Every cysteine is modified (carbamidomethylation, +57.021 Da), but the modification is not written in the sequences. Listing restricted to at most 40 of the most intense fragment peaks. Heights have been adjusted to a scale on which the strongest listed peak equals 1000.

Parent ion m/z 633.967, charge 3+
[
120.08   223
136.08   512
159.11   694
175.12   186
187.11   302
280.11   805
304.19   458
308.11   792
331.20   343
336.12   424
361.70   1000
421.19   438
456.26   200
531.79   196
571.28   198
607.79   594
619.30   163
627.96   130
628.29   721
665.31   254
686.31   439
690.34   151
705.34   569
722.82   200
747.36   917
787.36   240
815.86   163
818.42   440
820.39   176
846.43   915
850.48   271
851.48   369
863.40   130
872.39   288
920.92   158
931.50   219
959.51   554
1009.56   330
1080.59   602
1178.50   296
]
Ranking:
#1 RLADDDTFEDDRLYR | 0.99
PTMs: none
Elemental formula: C80H122N24O30
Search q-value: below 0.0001
Species: Toxoplasma gondii
Observed mass: 1898.879 Da
Annotation:
175.12  y1
304.19  y4(2+)
361.70  y5(2+)
607.79  y9(2+)
665.31  y10(2+)
722.82  y11(2+)
815.86  y13(2+)
872.39  y14(2+)
456.26  b4
571.28  b5
686.31  b6
787.36  b7
1178.50  b10
863.40  b14(2+)
820.39  y6-17
627.96  p-18(3+)
628.29  p-17(3+)
120.08  immonium F
136.08  immonium Y
Further peaks fit a co-eluting peptide: DGYLISTGEPSK (2+, m/z 633.82): y3 331.20, b3 336.12, y7 705.34, y8 818.42

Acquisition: Sampled organism(s): Toxoplasma gondii ME49. Recorded for this sample: strain: ME49; extract: in-gel tryptic digest. The enzyme used for digestion was trypsin. Analysis was carried out on Orbitrap Eclipse.